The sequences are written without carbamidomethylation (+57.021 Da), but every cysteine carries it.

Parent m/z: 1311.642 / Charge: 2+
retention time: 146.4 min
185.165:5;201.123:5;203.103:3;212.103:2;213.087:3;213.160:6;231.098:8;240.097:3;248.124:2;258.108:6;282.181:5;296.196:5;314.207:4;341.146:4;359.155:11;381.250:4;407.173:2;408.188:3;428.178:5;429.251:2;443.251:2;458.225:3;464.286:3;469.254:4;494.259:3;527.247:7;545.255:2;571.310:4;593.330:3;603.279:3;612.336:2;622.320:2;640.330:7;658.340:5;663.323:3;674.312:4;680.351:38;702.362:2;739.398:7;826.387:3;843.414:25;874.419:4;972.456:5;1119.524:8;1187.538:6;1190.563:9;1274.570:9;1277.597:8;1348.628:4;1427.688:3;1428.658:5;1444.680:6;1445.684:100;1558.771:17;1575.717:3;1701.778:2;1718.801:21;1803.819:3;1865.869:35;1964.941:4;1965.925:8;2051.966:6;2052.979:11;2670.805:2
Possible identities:
* LVTEQSVFCLPASAFEYPNFFR | 99%
PTMs: only the fixed ones
Elemental formula: C123H176N28O34S
Share of listed intensity explained: 82%
Cleavages seen: 17 of 21
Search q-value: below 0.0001
Taxon: Dicentrarchus labrax
Residues the ladder does not order: L1-V2, P18-N19, F20-R22
Matched peaks:
ion	m/z
a2	185.17
internal VT	201.12
internal TE-CO	203.10
internal PN	212.10
internal TE-H2O	213.09
b2	213.16
internal TE	231.10
internal EQ-H2O	240.10
internal EQ	258.11
internal LPA	282.18
b3-H2O	296.20
b3	314.21
internal TEQ-H2O	341.15
internal TEQ	359.16
internal VFC	407.17
b4	443.25
internal VTEQ	458.23
y3	469.25
b5	571.31
internal PASAFE	603.28
b6-H2O	640.33
b6	658.34
y5-NH3	663.32
y5	680.35
b7-H2O	739.40
y6-NH3	826.39
y6	843.41
y7	972.46
y8	1119.52
y9	1190.56
y10	1277.60
y11	1348.63
y12-NH3	1428.66
y12	1445.68
y13	1558.77
y14-NH3	1701.78
y14	1718.80
y15	1865.87
y16	1964.94
y17	2051.97
y17 iso1	2052.98

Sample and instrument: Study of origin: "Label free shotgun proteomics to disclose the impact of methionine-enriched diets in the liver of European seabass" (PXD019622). The specimen is from Dicentrarchus labrax. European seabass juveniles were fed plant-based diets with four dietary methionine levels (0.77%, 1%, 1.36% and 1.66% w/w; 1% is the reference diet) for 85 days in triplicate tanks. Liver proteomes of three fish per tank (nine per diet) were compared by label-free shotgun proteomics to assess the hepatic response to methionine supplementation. Cleavage enzyme: trypsin. The instrument used was Q Exactive.